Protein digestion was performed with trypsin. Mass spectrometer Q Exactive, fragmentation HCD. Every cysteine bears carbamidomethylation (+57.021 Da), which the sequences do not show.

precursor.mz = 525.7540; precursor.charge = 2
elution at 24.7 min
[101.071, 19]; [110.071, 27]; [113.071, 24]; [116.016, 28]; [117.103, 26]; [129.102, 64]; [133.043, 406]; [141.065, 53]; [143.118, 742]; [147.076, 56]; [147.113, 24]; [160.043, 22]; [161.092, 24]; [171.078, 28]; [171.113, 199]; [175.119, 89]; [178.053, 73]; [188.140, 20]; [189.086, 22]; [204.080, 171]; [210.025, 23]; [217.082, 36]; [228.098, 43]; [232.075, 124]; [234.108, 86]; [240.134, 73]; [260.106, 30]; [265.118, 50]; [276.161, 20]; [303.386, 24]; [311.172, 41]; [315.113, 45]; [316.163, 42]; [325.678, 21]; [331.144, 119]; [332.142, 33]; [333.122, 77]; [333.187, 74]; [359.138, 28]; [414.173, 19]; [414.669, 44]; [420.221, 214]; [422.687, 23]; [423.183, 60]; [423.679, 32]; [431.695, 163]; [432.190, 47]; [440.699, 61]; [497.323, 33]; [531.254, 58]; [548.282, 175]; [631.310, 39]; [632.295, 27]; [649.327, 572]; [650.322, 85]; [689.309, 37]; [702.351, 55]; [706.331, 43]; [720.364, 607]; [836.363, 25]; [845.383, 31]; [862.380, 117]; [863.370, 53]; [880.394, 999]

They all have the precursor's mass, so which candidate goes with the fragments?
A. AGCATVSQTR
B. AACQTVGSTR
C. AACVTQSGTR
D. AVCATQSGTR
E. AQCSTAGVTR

AVCATQSGTR, listed as D. Compare the matched b and y ions: 2 for A, 3 for B, 6 for C, 10 for D and 2 for E.

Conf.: 0.99
Interpreted peaks: {"imm Q": 101.071, "imm C(cam)": 133.043, "a2": 143.118, "b2": 171.113, "y1": 175.119, "int CA-CO": 204.080, "int CA": 232.075, "int VC": 260.106, "int CAT-H2O": 315.113, "y3-NH3": 316.163, "b3": 331.144, "int CAT": 333.122, "y3": 333.187, "y4": 420.221, "y8-H2O^2+": 431.695, "y8-NH3^2+": 432.190, "y8^2+": 440.699, "y5-NH3": 531.254, "y5": 548.282, "y6-H2O": 631.310, "y6-NH3": 632.295, "y6": 649.327, "y7-H2O": 702.351, "y7": 720.364, "y8-H2O": 862.380, "y8-NH3": 863.370, "y8": 880.394}